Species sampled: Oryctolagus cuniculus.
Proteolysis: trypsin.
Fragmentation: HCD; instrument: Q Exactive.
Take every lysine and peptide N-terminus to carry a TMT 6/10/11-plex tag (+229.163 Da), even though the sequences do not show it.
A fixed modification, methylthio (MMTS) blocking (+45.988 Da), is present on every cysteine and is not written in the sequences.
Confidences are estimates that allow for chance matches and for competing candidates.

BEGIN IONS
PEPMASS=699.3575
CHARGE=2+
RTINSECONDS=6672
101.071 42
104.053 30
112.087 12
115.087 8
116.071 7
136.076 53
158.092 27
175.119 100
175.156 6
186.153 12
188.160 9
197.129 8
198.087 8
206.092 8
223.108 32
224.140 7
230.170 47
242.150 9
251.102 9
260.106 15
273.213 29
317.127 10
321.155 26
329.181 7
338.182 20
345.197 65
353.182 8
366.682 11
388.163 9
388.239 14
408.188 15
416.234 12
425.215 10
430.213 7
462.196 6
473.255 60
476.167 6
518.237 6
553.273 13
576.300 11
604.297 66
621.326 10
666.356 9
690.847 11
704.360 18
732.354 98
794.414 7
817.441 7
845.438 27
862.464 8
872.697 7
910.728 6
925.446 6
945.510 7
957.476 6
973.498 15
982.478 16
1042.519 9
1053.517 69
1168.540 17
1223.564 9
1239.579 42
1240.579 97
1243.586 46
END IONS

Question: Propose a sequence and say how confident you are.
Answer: {"DAGMQLQSYR": "99%"}

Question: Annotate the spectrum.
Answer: y1 at 175.119, y2 at 338.182, y3 at 425.215, y4 at 553.273, y5 at 666.356, y6 at 794.414, y8 at 982.478, y9 at 1053.517, b1 at 345.197, b2 at 416.234, b3 at 473.255, b4 at 604.297, b5 at 732.354, b6 at 845.438, b7 at 973.498, y1-NH3 at 158.092, y2-NH3 at 321.155, y3-NH3 at 408.188, b8-H2O at 1042.519, a2 at 388.239, a4 at 576.300, a5 at 704.360, a6 at 817.441, parent-NH3^2 at 690.847, SY-CO internal at 223.108, QL internal at 242.150, SY internal at 251.102, MQ internal at 260.106, GMQ internal at 317.127, LQS internal at 329.181, AGMQ internal at 388.163, GMQL internal at 430.213, Q immonium at 101.071, M immonium at 104.053, R-NH3 immonium at 112.087, Y immonium at 136.076, whole tag at 230.170

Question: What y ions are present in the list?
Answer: y1, y2, y3, y4, y5, y6, y8 and y9.